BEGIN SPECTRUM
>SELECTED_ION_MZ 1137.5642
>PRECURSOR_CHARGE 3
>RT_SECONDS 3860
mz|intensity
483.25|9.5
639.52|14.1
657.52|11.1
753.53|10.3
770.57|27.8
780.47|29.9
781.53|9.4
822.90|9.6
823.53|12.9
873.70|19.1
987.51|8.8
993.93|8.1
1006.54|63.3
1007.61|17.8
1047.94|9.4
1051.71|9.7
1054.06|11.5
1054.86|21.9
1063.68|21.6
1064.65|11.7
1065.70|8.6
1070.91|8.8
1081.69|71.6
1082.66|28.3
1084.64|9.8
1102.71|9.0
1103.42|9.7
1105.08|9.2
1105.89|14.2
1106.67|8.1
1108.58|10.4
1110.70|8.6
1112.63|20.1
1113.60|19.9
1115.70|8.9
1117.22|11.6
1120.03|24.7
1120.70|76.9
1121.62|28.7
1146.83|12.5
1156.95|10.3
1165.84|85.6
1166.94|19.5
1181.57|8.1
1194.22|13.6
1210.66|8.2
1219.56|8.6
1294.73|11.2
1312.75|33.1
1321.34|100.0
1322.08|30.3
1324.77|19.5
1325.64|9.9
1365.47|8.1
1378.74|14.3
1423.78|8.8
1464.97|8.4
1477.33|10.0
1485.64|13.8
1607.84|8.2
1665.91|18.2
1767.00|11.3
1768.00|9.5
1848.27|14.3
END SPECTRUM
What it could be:
1. ALSGISQLPTLPAADTETPAEGAVNPEPAEPTEH	90%
PTMs: none
Molecular formula: C147H232N38O55
Mass error: +5.3 ppm
Bonds covered: 12 of 33
Protein: Protein CLEC16A (Clec16a, Q80U30)
Taxon: Mus musculus
Measured neutral mass: 3409.671 Da
Residues whose order the peaks leave open: A1-I5, S6-Q7, P9-L11, A13-E17, P19-A23, P26-E27, P28-E30, P31-H34
Ion assignments: 483.25 (y_4+), 780.47 (y_7+), 1006.54 (y_9+), 1120.70 (y_10+), 1219.56 (y_11+), 873.70 (y_17++), 1117.22 (y_22++), 1165.84 (y_23++), 1321.34 (y_26++), 1485.64 (y_29++), 657.52 (b_7+), 770.57 (b_8+), 1665.91 (b_17+), 1767.00 (b_18+), 1464.97 (b_30++), 639.52 (b_7-H2O+), 753.53 (b_8-NH3+), 1063.68 (b_11-H2O+), 1194.22 (b_25-H2O++), 1081.69 (b_11+ or y_21++), 781.53 (y_7+ 13C), 1007.61 (y_9+ 13C), 1121.62 (y_10+ 13C), 1768.00 (b_18+ 13C)

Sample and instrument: The sample comes from Mus musculus. The sample: run type: fraction series; material: brain; extract: whole proteome, in-gel tryptic digest; fraction: 4. Proteolytic enzyme: trypsin. Mass spectrometer LTQ Orbitrap, fragmentation CID. Fragment m/z values are accurate only to about 0.5.